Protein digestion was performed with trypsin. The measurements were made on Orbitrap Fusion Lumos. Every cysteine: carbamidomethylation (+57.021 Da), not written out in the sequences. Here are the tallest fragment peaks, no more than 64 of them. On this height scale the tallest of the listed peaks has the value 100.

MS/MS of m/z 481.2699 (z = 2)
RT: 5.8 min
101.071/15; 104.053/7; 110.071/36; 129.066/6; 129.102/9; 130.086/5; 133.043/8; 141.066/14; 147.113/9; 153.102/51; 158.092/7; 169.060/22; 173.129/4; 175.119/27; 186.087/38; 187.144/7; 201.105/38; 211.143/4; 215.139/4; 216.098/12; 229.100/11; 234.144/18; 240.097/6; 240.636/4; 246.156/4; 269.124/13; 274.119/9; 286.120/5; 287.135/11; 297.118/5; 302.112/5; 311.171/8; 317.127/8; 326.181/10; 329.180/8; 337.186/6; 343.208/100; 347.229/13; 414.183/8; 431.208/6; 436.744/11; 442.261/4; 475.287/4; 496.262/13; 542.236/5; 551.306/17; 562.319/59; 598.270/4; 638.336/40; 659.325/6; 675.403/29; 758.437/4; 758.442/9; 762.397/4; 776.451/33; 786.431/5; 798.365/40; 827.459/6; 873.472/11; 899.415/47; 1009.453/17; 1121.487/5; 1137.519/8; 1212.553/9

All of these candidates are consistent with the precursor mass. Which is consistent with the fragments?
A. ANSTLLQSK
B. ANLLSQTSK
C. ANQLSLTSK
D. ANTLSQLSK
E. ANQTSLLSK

The answer is D. b and y ions matched: 5 for A, 4 for B, 4 for C, 9 for D and 5 for E.

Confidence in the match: 99%
Peak assignments: imm Q 101.071 | y1-H2O+ 129.102 | y1-NH3+ 130.086 | y1+ 147.113 | a2+ 158.092 | b2-NH3+ 169.060 | b2+ 186.087 | y2+ 234.144 | b3-H2O+ 269.124 | b3+ 287.135 | internal NTL-H2O 311.171 | internal NTL 329.180 | y3+ 347.229 | y8-H2O++ 436.744 | y4+ 475.287 | y5+ 562.319 | y6+ 675.403 | y7-H2O+ 758.442 | y7+ 776.451 | y8-NH3+ 873.472